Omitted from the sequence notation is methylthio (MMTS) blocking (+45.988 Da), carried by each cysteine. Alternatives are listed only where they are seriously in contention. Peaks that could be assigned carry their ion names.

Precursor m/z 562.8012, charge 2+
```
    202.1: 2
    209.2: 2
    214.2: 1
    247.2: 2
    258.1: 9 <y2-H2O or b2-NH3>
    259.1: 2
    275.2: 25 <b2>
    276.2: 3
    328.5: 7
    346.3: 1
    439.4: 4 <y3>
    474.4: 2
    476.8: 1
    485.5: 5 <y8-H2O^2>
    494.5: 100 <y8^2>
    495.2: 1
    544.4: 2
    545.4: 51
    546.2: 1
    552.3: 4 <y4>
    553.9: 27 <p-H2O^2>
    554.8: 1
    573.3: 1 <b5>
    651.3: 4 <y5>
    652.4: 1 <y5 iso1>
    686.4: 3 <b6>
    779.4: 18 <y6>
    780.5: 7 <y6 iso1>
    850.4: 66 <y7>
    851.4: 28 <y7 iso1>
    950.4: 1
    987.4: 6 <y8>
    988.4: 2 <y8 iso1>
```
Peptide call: HHAQVIYTR (near certain)
Modified residues: none | Molecular formula: C50H77N17O13 | Mass error: -0.7 ppm | Intensity explained: 79% | Cleavages seen: 6 of 8 | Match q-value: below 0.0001 | From protein: 40S ribosomal protein S25 (BEMITA_LOCUS8289, A0A9P0ADI6) | Protein positions: 102-110 | Organism: Bemisia tabaci

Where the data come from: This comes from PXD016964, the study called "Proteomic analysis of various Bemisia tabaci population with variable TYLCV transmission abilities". This one is from Bemisia tabaci. Conditions of this sample: material: whole adult insects; medium: cotton seedlings. Enzyme used for proteolysis: trypsin. Measurements were performed with LTQ Orbitrap Velos as the instrument. Fragment tolerance: 0.5 m/z.